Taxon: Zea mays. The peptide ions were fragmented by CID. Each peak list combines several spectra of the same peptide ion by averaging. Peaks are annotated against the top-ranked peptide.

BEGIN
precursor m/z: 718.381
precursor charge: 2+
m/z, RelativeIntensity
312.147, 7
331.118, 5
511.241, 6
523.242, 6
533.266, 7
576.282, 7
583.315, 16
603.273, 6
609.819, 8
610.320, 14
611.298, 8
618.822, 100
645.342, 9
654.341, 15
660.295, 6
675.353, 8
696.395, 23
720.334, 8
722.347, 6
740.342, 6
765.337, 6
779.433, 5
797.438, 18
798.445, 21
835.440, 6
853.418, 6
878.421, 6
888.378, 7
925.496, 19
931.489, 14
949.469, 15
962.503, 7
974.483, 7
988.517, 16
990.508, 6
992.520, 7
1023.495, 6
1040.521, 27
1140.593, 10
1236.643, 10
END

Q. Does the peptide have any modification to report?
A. Modifications to report: none.

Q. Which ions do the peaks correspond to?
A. 583.315 -> y6+ | 696.395 -> y7+ | 797.438 -> y8+ | 925.496 -> y9+ | 1040.521 -> y10+ | 1236.643 -> y12+ | 618.822 -> y12++ | 654.341 -> y13++ | 511.241 -> b6+ | 740.342 -> b8+ | 853.418 -> b9+ | 779.433 -> y8-H2O+ | 1023.495 -> y10-NH3+ | 609.819 -> y12-H2O++ | 610.320 -> y12-NH3++ | 645.342 -> y13-H2O++ | 722.347 -> b8-H2O+ | 312.147 -> int PVD

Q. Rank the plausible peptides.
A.
  AGAPVDQTIATLAAH (99%)

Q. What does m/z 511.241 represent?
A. m/z 511.241: b6+, the first 6 residues (AGAPVD), charge 1+.

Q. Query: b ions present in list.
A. b6, b8 and b9.

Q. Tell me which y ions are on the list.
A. y6, y7, y8, y9, y10, y12 and y13.

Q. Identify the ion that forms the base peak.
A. At m/z 618.822 the ion is y12++, which denotes the last 12 residues (PVDQTIATLAAH), charge 2+.